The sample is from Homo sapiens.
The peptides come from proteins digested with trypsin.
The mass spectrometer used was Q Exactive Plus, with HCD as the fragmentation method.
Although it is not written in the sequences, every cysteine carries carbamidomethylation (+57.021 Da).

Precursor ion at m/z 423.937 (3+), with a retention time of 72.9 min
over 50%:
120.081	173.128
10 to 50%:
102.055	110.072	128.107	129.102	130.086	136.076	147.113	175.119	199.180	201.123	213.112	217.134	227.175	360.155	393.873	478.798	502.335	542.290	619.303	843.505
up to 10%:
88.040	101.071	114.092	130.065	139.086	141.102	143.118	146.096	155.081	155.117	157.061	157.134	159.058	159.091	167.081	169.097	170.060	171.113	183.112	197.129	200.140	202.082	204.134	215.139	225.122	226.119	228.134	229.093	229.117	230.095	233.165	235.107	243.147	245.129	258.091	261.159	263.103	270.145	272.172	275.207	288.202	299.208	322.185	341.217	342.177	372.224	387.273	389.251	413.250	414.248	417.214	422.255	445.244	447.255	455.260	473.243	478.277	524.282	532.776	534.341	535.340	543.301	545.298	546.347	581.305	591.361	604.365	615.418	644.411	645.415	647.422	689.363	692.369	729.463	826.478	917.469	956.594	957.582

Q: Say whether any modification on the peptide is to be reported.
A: None.

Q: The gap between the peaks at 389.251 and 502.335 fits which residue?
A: The residue matching the gap of 113.084 is leucine or isoleucine (L/I), residue mass 113.084.

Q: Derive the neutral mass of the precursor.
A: Subtract 1.00728 from the m/z and multiply the result by 3: 1268.789 Da.

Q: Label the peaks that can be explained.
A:
y1-H2O: 129.10
y1-NH3: 130.09
y1: 147.11
a2: 173.13
b2-H2O: 183.11
b2: 201.12
y2: 275.21
internal-ILN: 341.22
internal-LNN: 342.18
y3-NH3: 372.22
y3: 389.25
y7(2+): 422.26
internal-ILNN: 455.26
y8(2+): 478.80
y4: 502.34
y9(2+): 535.34
y5: 615.42
y6: 729.46
y7-NH3: 826.48
y7: 843.51
y8: 956.59

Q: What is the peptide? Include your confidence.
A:
* SLILNNIINKK (99%)

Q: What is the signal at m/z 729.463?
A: The ion observed at m/z 729.463 is y6. It represents the last 6 residues (NIINKK), charge 1+.

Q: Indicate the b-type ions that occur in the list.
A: b2.

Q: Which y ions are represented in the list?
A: y1, y2, y3, y4, y5, y6, y7, y8 and y9.